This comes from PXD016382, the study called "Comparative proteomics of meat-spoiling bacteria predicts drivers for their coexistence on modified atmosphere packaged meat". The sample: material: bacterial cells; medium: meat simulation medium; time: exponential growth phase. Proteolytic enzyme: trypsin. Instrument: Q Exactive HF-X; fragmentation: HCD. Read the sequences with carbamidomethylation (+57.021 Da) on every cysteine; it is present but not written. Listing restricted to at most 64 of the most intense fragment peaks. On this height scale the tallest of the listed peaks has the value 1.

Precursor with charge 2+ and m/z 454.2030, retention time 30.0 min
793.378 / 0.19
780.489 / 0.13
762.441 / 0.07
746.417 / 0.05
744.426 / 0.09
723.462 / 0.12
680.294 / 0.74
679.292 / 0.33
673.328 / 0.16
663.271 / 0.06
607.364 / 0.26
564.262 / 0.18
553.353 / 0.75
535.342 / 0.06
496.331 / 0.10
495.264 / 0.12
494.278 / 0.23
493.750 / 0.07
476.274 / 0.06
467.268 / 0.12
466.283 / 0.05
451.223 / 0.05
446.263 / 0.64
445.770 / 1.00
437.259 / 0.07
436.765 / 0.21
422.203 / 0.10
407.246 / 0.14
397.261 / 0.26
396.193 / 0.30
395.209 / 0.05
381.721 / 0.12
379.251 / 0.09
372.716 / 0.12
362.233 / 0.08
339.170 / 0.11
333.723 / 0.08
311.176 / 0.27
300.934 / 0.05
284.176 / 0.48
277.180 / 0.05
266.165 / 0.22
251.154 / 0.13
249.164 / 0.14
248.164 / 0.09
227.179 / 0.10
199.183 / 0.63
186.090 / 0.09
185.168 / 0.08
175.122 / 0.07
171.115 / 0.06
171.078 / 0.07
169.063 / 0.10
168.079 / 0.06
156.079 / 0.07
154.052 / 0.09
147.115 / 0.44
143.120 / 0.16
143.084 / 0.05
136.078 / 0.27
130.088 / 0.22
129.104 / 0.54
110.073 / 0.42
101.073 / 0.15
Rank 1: SM[Oxidation]DFYTK
How sure: probable, 90%
PTMs: oxidation on M2
Monoisotopic mass: 906.3793 Da
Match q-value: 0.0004
Protein's organism: Carnobacterium maltaromaticum
Residues whose order the peaks leave open: S1-M2, D3-Y5
Explained peaks:
- y1, 147.115
- imm Y, 136.078
- y1-NH3, 130.088
- y5, 673.328
- y2, 248.164
- b2-CH4SO, 171.078